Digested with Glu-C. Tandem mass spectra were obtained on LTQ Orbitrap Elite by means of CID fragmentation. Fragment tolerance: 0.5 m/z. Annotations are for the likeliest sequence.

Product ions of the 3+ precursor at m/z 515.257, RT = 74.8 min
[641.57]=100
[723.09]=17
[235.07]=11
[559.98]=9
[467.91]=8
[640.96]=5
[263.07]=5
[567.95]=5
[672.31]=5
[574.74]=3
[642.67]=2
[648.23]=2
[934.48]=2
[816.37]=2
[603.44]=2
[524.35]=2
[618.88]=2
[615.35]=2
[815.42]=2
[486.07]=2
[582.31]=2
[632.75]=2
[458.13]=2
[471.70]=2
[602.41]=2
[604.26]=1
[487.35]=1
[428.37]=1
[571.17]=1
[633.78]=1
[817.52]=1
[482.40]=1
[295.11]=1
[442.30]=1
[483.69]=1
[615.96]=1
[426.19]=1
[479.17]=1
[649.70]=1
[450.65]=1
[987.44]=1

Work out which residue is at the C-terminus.
Glutamate, symbol E.

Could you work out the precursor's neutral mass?
The calculation (m/z − 1.00728) × 3 returns 1542.749 Da.

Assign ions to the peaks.
934.48 [y(7)], 467.91 [y(7)++], 559.98 [y(9)++ +AL], 641.57 [y(10)++ +Y], 263.07 [b(2) +VY], 235.07 [a(2)], 723.09 [y(11)++ or y(5)]

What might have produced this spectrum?
VYYALPNKHYFE
Posterior probability: 0.99

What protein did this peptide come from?
Uricase (SPCC1223.09, O74409), residues 250 to 261.